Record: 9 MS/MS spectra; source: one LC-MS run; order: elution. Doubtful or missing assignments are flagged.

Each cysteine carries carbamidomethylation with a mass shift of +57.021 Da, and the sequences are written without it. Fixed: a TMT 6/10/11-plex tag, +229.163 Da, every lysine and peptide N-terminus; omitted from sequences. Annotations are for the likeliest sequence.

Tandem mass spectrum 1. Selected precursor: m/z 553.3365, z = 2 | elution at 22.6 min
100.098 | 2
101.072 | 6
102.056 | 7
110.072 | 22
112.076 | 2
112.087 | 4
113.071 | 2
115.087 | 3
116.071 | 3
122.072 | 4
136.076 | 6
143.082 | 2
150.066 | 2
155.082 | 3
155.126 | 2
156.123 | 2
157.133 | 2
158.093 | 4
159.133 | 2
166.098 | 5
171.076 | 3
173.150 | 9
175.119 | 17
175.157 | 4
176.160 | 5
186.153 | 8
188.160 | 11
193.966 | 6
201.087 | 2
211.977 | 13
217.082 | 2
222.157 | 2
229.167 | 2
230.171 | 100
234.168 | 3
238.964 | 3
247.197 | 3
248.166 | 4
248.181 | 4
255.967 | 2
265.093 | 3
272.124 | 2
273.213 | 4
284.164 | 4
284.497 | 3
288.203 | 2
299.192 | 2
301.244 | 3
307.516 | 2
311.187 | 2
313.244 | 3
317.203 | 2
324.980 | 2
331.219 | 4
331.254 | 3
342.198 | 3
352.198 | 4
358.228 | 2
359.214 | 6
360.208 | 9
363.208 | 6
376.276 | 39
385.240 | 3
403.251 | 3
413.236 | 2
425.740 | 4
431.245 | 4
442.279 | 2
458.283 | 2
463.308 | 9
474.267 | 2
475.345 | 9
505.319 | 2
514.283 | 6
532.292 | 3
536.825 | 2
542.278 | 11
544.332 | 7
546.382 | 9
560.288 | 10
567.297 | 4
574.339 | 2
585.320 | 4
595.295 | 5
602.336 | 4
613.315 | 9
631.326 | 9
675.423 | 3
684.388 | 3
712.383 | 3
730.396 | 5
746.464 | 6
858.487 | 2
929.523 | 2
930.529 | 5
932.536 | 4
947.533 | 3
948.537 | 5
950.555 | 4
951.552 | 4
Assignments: -
Rank 1: no peptide assigned

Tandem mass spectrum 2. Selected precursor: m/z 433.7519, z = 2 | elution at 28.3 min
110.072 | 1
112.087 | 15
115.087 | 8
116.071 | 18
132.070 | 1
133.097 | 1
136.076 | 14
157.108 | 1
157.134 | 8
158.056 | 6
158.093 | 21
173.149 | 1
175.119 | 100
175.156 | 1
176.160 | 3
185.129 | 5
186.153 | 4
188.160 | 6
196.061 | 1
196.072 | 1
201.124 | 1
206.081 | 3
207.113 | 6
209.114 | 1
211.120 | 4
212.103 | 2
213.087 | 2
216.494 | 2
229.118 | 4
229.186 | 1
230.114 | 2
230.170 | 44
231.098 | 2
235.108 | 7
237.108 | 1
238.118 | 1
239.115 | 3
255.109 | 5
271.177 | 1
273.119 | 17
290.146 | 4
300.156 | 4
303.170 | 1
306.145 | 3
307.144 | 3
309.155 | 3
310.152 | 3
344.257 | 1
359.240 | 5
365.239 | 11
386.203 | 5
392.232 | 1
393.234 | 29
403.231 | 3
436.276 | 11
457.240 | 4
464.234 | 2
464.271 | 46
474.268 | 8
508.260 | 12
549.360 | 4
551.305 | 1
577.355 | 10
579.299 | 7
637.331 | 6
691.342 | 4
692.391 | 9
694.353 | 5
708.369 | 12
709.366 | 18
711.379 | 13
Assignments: -
Rank 1: no confident match

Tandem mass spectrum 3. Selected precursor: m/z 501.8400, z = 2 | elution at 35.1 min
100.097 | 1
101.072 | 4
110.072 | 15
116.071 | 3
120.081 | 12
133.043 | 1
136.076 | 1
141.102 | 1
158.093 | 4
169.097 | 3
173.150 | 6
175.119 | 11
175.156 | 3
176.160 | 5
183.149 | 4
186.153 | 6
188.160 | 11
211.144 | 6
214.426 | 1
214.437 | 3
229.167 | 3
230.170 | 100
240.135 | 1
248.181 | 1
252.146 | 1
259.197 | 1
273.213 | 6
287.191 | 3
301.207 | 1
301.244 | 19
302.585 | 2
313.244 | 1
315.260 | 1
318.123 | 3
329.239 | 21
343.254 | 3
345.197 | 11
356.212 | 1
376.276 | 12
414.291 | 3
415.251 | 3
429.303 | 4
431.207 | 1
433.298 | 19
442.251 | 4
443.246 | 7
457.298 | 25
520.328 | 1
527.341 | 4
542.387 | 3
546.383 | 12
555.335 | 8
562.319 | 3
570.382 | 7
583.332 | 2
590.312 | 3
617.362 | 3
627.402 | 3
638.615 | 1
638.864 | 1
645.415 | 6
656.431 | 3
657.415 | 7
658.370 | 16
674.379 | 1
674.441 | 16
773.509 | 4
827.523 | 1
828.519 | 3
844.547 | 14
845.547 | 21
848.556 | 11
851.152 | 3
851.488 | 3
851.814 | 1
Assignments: -
Rank 1: none found

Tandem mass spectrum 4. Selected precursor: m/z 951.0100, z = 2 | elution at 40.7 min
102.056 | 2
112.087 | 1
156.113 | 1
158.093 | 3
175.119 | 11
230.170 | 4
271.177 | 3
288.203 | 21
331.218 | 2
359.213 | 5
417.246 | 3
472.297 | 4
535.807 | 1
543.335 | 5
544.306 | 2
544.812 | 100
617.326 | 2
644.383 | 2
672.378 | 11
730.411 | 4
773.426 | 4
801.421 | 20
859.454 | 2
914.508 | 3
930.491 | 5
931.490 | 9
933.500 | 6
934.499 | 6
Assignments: -
Rank 1: unassigned

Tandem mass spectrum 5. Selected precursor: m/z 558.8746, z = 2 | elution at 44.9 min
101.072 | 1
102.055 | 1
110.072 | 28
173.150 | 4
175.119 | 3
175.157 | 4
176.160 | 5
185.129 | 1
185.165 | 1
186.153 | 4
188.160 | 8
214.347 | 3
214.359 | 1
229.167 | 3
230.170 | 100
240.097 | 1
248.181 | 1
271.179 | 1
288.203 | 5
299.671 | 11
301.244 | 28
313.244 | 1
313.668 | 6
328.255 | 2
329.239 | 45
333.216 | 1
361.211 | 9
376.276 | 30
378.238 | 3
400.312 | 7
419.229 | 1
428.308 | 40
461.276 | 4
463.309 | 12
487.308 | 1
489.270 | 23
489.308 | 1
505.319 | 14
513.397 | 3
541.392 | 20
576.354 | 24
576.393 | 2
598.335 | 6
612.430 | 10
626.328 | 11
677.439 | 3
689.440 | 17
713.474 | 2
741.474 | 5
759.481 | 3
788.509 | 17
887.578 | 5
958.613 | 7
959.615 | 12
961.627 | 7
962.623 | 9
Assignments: -
Rank 1: no reliable match

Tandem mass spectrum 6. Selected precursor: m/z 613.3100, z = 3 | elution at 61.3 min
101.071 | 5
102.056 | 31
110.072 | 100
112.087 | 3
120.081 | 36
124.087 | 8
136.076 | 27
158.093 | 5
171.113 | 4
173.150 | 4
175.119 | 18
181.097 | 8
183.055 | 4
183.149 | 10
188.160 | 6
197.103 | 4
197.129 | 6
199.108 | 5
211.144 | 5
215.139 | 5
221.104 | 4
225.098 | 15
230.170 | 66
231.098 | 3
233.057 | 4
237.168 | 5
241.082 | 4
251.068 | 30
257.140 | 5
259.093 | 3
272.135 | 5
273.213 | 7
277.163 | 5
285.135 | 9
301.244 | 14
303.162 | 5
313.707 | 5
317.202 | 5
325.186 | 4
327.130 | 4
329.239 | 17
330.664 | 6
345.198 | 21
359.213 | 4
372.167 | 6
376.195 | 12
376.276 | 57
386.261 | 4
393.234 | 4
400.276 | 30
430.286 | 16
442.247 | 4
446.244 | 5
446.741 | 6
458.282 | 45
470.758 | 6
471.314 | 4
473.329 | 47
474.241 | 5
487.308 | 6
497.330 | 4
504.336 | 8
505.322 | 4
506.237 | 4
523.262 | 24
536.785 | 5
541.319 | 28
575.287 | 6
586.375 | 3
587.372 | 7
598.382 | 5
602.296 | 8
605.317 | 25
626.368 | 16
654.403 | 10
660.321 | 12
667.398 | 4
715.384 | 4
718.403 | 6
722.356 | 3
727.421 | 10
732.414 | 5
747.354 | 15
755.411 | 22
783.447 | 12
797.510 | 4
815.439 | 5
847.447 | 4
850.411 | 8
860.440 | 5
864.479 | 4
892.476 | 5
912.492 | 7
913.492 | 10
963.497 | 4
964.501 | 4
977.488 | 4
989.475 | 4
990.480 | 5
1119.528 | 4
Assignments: -
Rank 1: unassigned

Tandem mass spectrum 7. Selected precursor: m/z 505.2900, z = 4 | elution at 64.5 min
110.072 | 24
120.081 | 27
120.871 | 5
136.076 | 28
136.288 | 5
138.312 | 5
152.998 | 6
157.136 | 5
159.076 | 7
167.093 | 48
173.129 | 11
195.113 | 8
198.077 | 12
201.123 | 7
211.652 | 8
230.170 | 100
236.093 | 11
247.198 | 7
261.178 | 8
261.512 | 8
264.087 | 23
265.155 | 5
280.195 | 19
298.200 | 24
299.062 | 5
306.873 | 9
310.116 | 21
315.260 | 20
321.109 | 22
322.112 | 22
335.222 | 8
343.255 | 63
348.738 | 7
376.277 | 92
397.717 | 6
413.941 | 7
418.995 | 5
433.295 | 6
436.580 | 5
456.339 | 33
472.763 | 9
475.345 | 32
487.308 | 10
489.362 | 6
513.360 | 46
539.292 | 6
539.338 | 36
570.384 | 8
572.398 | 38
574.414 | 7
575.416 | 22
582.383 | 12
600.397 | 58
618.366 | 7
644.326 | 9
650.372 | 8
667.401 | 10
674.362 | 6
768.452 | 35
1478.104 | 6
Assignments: -
Rank 1: unassigned

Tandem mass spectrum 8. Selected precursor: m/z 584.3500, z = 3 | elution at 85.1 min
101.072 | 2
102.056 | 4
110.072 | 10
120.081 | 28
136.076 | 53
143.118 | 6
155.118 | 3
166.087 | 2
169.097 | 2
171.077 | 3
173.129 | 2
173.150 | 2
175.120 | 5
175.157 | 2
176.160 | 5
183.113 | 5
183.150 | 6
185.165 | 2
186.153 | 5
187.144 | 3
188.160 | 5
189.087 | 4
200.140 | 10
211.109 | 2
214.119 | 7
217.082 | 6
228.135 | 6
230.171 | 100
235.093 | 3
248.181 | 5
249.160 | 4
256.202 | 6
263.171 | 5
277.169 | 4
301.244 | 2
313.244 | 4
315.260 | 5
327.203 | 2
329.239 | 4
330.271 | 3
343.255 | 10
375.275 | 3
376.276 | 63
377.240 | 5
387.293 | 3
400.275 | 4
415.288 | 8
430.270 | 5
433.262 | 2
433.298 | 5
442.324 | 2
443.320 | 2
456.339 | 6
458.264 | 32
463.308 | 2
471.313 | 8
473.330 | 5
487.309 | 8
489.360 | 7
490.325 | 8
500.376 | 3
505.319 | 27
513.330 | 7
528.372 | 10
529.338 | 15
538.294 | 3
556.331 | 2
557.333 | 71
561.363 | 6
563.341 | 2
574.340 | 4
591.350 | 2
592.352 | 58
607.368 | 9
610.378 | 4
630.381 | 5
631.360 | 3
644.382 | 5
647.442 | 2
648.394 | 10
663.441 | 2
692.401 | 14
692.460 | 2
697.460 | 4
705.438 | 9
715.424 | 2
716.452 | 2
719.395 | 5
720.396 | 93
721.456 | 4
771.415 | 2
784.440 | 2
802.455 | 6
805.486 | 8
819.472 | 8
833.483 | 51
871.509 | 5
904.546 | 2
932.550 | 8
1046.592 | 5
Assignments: -
Rank 1: unidentified

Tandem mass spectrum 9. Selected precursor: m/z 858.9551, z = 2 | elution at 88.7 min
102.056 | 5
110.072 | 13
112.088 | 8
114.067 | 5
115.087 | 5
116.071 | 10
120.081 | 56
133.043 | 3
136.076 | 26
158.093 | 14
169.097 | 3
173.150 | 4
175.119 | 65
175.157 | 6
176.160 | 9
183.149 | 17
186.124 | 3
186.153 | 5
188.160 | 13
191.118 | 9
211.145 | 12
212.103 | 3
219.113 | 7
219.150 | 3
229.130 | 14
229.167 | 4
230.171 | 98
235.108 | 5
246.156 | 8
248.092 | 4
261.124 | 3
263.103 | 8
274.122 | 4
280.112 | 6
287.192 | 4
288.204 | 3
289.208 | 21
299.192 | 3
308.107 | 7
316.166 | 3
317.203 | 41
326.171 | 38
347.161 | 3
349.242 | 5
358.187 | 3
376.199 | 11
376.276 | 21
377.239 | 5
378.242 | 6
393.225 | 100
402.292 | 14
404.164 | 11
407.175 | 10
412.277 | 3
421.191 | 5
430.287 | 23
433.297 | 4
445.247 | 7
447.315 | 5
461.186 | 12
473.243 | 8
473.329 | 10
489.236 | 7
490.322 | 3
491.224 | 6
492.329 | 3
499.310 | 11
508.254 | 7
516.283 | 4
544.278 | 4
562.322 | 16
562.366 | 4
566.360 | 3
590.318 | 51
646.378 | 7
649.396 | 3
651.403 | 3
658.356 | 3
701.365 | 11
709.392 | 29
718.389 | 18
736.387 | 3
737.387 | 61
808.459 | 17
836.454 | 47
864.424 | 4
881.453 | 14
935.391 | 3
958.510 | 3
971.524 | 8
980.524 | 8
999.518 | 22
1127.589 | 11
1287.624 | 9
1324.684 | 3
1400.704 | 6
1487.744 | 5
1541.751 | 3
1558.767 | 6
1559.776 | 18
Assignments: -
Rank 1: unidentified

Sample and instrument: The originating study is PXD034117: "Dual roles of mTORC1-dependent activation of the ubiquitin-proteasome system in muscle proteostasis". The biological material was derived from Mus musculus. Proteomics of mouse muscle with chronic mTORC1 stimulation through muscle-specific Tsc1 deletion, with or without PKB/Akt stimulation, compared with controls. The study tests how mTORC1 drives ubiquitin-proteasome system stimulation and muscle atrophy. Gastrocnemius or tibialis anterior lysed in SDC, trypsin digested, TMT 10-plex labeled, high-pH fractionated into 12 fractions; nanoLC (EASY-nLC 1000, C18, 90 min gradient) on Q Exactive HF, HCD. Sample details: material: skeletal muscle. For digestion, trypsin was used. Instrument used: Q Exactive HF.